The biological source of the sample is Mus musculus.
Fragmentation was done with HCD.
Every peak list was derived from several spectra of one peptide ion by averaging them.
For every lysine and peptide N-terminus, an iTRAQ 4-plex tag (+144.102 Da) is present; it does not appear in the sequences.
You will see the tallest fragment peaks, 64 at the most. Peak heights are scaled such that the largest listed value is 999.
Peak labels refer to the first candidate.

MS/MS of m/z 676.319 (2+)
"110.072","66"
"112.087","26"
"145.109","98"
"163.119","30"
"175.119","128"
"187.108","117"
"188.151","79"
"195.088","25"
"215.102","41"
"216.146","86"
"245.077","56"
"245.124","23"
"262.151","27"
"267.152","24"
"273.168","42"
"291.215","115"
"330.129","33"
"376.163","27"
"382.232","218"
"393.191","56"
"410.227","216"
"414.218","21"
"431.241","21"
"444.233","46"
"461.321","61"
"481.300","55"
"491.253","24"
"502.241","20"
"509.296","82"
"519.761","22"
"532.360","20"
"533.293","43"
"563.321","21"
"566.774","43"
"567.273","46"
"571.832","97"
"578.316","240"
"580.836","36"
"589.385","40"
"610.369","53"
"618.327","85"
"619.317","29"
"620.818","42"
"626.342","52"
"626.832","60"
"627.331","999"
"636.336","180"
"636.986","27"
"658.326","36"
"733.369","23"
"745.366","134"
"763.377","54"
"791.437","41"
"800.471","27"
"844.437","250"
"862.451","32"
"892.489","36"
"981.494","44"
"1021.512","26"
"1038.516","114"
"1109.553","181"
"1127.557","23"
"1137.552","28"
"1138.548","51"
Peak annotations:
y(1) 175.119
y(2) 262.151
y(3) 393.191
b(1) 216.146
b(2) 273.168
b(3) 410.227
b(4) 509.296
y(2)-NH3 245.124
y(3)-NH3 376.163
y(7)-H3PO4 745.366
y(8)-H3PO4 844.437
y(9)-H3PO4 981.494
y(9)-H3PO4²⁺ 491.253
y(10)-H3PO4 1038.516
y(10)-H3PO4²⁺ 519.761
b(5)-H3PO4 578.316
b(8)-H3PO4²⁺ 431.241
a(1) 188.151
a(3) 382.232
a(4) 481.300
parent-H3PO4²⁺ 627.331
internal SV 187.108
internal GH 195.088
immonium H 110.072
immonium R-NH3 112.087
cleaved tag 145.109
Top candidate: AGHVS[Phospho]PSVMSR - 80%; or AGHVSPS[Phospho]VMSR - 15%
The fragments leave the site open.
Protein: Paired immunoglobulin-like receptor B (Pirb, P97484)
Protein positions: 753-763
Organism: Mus musculus